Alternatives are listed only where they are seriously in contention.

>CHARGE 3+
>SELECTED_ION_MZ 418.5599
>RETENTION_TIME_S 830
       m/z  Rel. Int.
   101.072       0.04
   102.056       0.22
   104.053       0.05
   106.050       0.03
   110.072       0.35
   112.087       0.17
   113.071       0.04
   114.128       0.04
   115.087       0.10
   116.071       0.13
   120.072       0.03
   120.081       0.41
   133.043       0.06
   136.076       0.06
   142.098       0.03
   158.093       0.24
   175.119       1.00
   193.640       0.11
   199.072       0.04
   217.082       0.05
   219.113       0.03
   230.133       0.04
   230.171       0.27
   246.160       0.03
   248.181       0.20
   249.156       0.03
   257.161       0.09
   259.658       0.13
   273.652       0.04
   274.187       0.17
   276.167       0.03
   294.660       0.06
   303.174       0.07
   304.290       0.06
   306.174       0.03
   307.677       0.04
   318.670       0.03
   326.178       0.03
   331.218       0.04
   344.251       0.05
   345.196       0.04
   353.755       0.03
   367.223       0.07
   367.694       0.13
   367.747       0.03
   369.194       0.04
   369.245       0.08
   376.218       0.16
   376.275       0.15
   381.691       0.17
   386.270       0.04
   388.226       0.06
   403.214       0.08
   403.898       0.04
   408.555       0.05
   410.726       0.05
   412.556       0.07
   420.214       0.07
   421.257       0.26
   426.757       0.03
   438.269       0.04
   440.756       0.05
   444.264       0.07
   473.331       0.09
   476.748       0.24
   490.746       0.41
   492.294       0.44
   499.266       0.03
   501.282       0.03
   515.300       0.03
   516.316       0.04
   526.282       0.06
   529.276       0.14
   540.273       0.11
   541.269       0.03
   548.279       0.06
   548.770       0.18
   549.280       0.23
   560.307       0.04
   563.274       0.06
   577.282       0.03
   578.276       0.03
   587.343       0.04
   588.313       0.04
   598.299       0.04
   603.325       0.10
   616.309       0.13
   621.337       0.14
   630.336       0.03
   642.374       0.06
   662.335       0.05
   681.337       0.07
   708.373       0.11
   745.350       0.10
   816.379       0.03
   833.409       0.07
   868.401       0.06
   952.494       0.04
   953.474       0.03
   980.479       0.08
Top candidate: [TMT6plex]-RC[Carbamidomethyl]SEAFVR [almost certain]
Formula: C50[13C]4H89N16[15N]O15S
Theoretical neutral mass: 1252.6549 Da
Cleavages seen: 7 of 7
Organism: Rattus norvegicus
Observed mass: 1252.658 Da
Stretches of unproven order: none
Marked peaks: 102.056 is imm(E) | 112.087 is imm(R-17) | 120.081 is imm(F) | 133.043 is imm(C(cam)) | 158.093 is y1-17 | 175.119 is y1 | 193.640 is b1^2+ | 199.072 is int SE-18 | 217.082 is int SE | 219.113 is int AF | 230.171 is tag ion | 257.161 is y2-17 | 273.652 is b2^2+ | 274.187 is y2 | 381.691 is b4^2+ | 386.270 is b1 | 412.556 is precursor-18^3+ | 421.257 is y3 | 490.746 is b6^2+ | 492.294 is y4 | 529.276 is b2-17 | 540.273 is b7^2+ | 603.325 is y5-18 | 616.309 is b3-17 | 621.337 is y5 | 708.373 is y6 | 745.350 is b4-17 | 816.379 is b5-17 | 833.409 is b5 | 868.401 is y7 | 952.494 is a6 | 980.479 is b6

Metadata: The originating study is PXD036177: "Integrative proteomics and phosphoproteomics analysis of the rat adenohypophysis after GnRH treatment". The sample was sourced from Rattus norvegicus. Recorded for this sample: material: adenohypophysis; multiplexed conditions: negative control and GnRH (gonadorelin) treated. Proteins were cut into peptides with trypsin. The peptide ions were fragmented by HCD; the mass spectrometer was Q Exactive HF.